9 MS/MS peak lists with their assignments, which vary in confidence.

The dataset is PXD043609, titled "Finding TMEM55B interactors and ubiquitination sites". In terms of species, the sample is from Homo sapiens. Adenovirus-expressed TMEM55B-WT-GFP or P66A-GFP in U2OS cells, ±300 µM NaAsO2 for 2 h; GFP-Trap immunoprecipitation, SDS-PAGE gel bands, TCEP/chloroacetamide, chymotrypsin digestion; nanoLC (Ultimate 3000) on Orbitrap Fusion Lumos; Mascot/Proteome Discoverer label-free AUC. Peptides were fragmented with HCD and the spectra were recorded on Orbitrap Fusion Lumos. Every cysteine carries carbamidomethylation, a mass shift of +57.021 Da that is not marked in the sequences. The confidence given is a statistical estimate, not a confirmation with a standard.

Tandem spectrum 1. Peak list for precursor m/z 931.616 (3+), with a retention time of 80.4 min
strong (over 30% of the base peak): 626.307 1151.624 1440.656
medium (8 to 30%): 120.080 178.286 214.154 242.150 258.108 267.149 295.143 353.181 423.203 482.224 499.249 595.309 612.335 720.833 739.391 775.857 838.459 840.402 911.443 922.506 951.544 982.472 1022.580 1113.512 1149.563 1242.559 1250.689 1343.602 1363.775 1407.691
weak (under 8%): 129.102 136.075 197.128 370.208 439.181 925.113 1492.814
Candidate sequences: none found

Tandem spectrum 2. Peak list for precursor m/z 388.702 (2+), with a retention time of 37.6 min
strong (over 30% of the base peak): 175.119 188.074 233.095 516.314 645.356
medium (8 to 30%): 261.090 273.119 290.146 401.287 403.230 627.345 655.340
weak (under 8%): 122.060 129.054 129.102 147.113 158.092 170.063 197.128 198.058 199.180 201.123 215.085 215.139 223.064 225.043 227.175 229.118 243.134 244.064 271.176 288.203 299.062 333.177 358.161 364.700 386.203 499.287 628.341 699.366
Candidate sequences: {"MEGIGAAK": 0.55}
Fragment matches:
129.102	y1-H2O
147.113	y1
201.123	y2-NH3
233.095	a2
261.090	b2
271.176	y3-H2O
499.287	y6-NH3
516.314	y6
627.345	y7-H2O
628.341	y7-NH3
645.356	y7

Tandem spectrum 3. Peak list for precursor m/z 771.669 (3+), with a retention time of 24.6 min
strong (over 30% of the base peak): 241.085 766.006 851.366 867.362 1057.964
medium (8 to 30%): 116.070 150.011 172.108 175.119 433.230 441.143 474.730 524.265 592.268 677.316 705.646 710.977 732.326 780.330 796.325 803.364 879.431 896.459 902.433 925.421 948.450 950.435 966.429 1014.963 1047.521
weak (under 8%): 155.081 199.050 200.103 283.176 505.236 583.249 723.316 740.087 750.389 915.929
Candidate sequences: unidentified

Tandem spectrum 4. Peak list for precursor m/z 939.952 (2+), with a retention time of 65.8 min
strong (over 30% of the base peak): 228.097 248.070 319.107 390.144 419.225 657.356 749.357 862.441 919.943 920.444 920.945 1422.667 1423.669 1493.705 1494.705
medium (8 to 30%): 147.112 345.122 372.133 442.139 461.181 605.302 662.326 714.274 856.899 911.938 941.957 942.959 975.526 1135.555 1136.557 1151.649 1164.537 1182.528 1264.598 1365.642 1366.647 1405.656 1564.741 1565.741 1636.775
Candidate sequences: unassigned

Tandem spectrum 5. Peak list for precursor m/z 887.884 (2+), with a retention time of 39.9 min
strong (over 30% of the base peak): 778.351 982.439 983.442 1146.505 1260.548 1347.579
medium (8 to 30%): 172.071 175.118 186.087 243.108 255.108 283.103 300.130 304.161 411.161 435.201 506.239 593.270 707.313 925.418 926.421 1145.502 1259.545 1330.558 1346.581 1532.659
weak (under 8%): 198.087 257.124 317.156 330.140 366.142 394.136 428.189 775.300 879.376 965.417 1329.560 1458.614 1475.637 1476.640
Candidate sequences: unassigned

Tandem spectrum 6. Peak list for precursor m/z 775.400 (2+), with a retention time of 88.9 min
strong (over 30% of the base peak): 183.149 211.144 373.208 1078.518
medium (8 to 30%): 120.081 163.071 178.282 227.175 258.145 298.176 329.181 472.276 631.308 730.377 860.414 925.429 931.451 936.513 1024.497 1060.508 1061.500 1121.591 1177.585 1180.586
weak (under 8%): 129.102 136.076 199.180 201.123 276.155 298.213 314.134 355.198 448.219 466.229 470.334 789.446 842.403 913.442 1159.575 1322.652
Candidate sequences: unassigned

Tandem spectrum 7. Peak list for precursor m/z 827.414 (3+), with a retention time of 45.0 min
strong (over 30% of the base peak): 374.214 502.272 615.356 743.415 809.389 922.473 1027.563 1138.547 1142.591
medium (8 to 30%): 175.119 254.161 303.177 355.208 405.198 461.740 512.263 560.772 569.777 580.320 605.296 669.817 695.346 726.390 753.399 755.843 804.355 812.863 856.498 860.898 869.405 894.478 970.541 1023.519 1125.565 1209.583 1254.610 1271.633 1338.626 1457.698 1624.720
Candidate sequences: {"RPTPQDNLTDAENGNIQLQAQR isolated at M+1": 0.90}
Molecular formula: C101H167N35O38
Calculated mass: 2478.2211 Da
Fragment matches:
175.119	y1
254.161	b2
303.177	y2
355.208	b3
374.214	y3
405.198	b7^2+
461.740	b8^2+
502.272	y4
512.263	b9^2+
560.772	b10-H2O^2+
569.777	b10^2+
580.320	b5
605.296	b11^2+
615.356	y5
669.817	b12^2+
695.346	b6
726.390	y6-NH3
743.415	y6
809.389	b7
856.498	y7
894.478	a8
922.473	b8
970.541	y8
1023.519	b9
1027.563	y9
1138.547	b10
1209.583	b11
1338.626	b12

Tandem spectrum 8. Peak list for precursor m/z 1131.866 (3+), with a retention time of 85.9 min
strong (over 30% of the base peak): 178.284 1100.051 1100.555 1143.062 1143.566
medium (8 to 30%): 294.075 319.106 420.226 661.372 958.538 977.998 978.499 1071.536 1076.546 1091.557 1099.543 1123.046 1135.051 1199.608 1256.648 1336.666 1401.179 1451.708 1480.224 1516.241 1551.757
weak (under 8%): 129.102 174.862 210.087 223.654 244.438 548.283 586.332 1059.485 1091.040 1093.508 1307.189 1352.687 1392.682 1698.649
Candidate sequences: not identified

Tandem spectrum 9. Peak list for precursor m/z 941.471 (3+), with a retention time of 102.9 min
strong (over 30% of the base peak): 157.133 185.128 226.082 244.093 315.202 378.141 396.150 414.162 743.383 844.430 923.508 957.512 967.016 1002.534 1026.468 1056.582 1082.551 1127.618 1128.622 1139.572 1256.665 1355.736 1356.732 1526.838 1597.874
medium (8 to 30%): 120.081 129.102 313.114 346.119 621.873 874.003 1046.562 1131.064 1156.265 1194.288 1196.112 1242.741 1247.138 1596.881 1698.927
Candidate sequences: unassigned